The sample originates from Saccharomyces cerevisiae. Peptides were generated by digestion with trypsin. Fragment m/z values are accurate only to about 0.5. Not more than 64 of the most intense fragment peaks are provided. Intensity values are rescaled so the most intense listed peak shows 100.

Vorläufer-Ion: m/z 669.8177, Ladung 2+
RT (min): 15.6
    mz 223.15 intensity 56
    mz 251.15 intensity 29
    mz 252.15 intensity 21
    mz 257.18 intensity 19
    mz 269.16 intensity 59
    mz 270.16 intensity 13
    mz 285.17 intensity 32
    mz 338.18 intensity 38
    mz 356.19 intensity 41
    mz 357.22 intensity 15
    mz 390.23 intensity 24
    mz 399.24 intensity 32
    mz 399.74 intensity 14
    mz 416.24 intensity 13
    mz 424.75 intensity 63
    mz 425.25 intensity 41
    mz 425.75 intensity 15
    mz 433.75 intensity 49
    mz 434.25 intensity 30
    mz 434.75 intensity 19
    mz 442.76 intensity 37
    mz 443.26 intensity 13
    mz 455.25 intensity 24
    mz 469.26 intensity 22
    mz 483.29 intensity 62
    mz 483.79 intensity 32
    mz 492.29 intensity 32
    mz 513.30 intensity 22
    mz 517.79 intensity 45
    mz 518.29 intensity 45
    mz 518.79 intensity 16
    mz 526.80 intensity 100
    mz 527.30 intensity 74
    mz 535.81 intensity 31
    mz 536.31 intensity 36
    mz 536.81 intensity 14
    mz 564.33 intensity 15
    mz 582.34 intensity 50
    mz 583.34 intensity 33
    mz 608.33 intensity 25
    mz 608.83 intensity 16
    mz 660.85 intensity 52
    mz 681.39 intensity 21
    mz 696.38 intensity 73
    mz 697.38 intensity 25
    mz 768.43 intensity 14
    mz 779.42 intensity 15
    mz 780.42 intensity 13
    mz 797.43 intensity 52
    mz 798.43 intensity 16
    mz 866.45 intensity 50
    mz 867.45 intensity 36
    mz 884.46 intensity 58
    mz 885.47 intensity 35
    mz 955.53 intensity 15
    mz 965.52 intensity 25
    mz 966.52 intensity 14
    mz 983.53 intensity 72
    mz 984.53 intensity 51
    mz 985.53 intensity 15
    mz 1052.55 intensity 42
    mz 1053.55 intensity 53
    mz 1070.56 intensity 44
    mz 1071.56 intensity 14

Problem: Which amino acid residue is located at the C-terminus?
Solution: Serine (S)

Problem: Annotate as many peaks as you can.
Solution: y2-H2O = 251.15, a2 = 257.18, y2 = 269.16, b2 = 285.17, y3 = 356.19, y4 = 455.25, b4 = 469.26, b5-H2O = 564.33, b5 = 582.34, precursor-H2O++ = 660.85, b6 = 696.38, b6 13C = 697.38, b7-H2O = 779.42, b7 = 797.43, b7 13C = 798.43, b8-H2O = 866.45, b8-H2O 13C = 867.45, b8 = 884.46, b8 13C = 885.47, a9 = 955.53, b9-H2O = 965.52, b9 = 983.53, b9 13C = 984.53, b10-H2O = 1052.55, b10 = 1070.56, b10 13C = 1071.56

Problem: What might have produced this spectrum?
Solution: HFPSINTSVSYS [99%]

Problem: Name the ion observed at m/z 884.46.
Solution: The ion observed at m/z 884.46 is b8. It represents the first 8 residues (HFPSINTS), charge 1+.

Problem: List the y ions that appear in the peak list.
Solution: y2, y3 and y4.

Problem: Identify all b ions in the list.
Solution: b2, b4, b5, b6, b7, b8, b9 and b10.